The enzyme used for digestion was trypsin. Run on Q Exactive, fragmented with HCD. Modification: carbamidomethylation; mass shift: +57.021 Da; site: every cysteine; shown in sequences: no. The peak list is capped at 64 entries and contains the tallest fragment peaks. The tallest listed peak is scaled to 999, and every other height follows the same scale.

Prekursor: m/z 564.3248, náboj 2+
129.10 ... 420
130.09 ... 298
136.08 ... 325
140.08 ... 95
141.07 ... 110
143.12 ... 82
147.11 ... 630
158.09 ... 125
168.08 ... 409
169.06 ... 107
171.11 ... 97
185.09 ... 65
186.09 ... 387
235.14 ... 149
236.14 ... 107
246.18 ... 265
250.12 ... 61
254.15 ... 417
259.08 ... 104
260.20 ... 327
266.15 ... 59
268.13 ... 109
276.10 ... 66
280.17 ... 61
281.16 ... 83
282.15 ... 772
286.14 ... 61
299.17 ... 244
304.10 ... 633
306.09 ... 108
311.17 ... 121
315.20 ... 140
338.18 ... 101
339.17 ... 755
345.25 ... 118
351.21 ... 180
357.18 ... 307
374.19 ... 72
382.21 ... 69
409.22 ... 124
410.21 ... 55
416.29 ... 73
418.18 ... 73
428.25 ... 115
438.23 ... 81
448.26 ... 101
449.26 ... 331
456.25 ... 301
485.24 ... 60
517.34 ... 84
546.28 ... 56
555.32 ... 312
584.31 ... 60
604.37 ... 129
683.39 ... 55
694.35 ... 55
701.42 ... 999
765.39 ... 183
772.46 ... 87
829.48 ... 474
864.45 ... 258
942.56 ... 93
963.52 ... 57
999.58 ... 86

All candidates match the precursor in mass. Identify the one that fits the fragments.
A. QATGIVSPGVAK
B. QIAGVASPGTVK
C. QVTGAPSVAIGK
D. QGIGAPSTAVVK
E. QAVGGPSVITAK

D, QGIGAPSTAVVK. Matching b and y ions: 2 for A, 3 for B, 2 for C, 14 for D and 5 for E.

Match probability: 99%
Peak assignments:
129.10: y1-H2O
130.09: y1-NH3
143.12: internal GI-CO
147.11: y1
158.09: a2
168.08: b2-H2O
169.06: b2-NH3
171.11: internal GI
185.09: internal PS
186.09: b2
246.18: y2
268.13: internal PST-H2O
281.16: b3-H2O
282.15: b3-NH3
286.14: internal PST
299.17: b3
338.18: b4-H2O
339.17: b4-NH3
345.25: y3
351.21: y7++
357.18: internal APST
409.22: b5-H2O
410.21: b5-NH3
416.29: y4
456.25: internal PSTAV
517.34: y5
555.32: parent-H2O++
604.37: y6
694.35: b8-H2O
701.42: y7
765.39: b9-H2O
772.46: y8
829.48: y9
942.56: y10
963.52: b11-H2O
999.58: y11